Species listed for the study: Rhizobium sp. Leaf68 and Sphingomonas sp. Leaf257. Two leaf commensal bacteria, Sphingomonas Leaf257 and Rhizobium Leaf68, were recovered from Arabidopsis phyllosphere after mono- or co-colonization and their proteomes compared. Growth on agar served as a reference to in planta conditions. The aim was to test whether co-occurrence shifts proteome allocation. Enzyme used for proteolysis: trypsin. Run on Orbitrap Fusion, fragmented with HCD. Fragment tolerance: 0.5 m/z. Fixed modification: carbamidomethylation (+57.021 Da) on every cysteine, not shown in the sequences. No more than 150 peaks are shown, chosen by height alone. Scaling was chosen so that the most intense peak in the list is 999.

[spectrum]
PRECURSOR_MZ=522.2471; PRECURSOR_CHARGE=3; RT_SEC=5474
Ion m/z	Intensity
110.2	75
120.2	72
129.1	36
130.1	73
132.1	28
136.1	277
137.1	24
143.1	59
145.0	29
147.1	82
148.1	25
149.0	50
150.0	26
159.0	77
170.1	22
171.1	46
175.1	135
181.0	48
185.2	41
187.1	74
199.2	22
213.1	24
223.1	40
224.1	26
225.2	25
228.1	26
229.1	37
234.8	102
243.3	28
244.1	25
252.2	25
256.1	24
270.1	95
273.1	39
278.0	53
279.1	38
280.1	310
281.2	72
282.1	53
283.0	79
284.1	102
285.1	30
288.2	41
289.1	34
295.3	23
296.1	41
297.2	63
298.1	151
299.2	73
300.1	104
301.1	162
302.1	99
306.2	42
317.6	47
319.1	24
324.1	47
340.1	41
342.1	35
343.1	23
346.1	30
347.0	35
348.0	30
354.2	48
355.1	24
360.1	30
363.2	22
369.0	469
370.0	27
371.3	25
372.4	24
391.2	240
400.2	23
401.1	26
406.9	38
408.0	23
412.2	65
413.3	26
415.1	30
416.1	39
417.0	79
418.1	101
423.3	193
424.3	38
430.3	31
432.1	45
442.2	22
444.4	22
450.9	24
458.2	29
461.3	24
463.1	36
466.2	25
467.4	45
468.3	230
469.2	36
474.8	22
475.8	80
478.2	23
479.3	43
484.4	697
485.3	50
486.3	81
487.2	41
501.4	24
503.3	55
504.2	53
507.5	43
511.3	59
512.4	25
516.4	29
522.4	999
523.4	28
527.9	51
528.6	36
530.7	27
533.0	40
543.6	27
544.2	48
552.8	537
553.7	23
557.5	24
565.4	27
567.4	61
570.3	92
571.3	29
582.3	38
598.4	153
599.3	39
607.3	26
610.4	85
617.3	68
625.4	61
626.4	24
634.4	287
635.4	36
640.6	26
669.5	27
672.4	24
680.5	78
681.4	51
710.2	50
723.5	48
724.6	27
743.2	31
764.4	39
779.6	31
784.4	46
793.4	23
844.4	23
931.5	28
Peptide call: (-17.03)-QWYHWFMATRR - confident, 99%
Formula: C75H97N21O15S; Precursor mass error: +0.1 ppm; Share of listed intensity explained: 38%; Backbone bonds with an ion: 8 of 10; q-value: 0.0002; Order not shown by the fragments: Q1-W2, T9-R10
Ion assignments:
immonium H 110.2
immonium F 120.2
immonium Y 136.1
immonium W 159.0
y1 175.1
a2 270.1
b2-18 280.1
b2 298.1
y8^3 369.0
y6^2 391.2
b3 461.3
y7^2 484.4
y4-17 486.3
y4 503.3
y8^2 552.8
b8^2 567.4
a4 570.3
b4 598.4
b4 isotope 599.3
y5 or y9^2 634.4
b5 784.4
b6 931.5